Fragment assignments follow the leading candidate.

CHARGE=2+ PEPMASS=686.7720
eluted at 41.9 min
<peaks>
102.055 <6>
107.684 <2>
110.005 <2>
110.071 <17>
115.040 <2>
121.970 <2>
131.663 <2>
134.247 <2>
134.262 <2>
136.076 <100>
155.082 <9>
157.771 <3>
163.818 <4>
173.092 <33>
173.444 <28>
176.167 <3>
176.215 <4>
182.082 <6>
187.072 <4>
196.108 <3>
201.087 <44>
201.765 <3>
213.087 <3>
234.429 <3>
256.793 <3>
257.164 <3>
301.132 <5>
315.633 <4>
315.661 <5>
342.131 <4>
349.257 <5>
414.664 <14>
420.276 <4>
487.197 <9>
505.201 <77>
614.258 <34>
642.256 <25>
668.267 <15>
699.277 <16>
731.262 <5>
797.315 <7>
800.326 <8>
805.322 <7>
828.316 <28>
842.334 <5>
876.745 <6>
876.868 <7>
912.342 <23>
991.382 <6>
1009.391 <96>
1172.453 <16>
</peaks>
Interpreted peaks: 182.082 -> y1 +Y | 505.201 -> y4 +HGE | 668.267 -> y5 +Y | 797.315 -> y6 +E | 912.342 -> y7 +D | 1009.391 -> y8 +P | 1172.453 -> y9 +Y | 201.087 -> b2 +AE | 487.197 -> y4-H2O | 991.382 -> y8-H2O | 173.092 -> a2 | 187.072 -> internal-GE | 213.087 -> internal-PD | 301.132 -> internal-YH | 342.131 -> internal-PDE | 642.256 -> internal-PDEYH | 699.277 -> internal-PDEYHG | 102.055 -> E immonium | 110.071 -> H immonium | 136.076 -> Y immonium
Candidate: AEYPDEYHGEY
Probability: 99%
Mods: none | Calculated monoisotopic mass: 1371.5255 Da | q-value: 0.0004 | Neutral mass: 1371.529 Da | Order taken from the database: A1-E2, H8-E10

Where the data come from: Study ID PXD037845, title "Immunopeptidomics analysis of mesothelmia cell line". Organism of origin: Homo sapiens. Measurement was carried out with no protease digestion. Spectrometer: Orbitrap Fusion.